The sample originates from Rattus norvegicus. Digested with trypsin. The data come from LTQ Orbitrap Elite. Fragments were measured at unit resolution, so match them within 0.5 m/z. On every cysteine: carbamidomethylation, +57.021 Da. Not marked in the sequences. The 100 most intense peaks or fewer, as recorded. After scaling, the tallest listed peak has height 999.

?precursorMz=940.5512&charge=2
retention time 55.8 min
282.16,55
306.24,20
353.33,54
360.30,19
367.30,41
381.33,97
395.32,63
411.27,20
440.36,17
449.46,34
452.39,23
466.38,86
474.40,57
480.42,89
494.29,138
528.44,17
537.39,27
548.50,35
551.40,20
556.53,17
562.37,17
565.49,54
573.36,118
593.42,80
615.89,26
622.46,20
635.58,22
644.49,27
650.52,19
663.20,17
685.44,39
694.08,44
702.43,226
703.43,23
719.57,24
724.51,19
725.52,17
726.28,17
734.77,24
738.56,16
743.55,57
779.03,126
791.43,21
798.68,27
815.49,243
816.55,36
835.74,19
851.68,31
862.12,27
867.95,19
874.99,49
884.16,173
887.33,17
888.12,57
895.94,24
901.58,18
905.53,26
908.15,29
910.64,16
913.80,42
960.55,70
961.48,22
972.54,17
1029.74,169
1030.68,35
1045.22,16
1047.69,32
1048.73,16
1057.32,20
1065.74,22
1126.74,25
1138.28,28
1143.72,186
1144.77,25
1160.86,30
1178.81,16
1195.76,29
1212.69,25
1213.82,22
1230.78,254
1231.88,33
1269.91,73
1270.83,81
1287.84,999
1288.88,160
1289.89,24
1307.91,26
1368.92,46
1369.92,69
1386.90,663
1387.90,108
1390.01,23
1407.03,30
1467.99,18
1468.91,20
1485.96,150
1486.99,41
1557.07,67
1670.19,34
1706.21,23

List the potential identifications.
LPLAVVGSNTIIEVNGKR
Certainty: very high, 99%

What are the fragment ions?
1287.84 is y12 | 1386.90 is y13 | 1230.78 is y11 | 815.49 is y7 | 702.43 is y6 | 1143.72 is y10 | 884.16 is y17 2+ | 1029.74 is y9 | 1288.88 is y12 13C | 1485.96 is y14 | 494.29 is b5 | 779.03 is y15 2+ | 573.36 is y5 | 1387.90 is y13 13C | 466.38 is a5 | 1270.83 is y12-NH3 | 593.42 is b6 | 1269.91 is y12-H2O | 1369.92 is y13-NH3 | 1557.07 is y15 | 395.32 is b4 | 474.40 is y4 | 743.55 is y14 2+ | 565.49 is a6 | 1368.92 is y13-H2O | 694.08 is y13 2+ | 367.30 is a4 | 1486.99 is y14 13C | 816.55 is y7 13C | 1030.68 is y9 13C | 1670.19 is y16 | 1231.88 is y11 13C | 1047.69 is b11-H2O | 851.68 is b9 | 1160.86 is b12-H2O | 1407.03 is b14 | 644.49 is y12 2+ | 615.89 is y11 2+ | 1307.91 is b13 | 1212.69 is y11-H2O | 1144.77 is y10 13C | 1126.74 is y10-NH3 | 719.57 is b8-H2O | 1390.01 is b14-NH3 | 703.43 is y6 13C | 1706.21 is b17 | 1065.74 is b11 | 1468.91 is y14-NH3 | 360.30 is y3 | 1178.81 is b12

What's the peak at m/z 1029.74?
mz=1029.74; ion=y9; description=the last 9 residues (TIIEVNGKR), charge 1+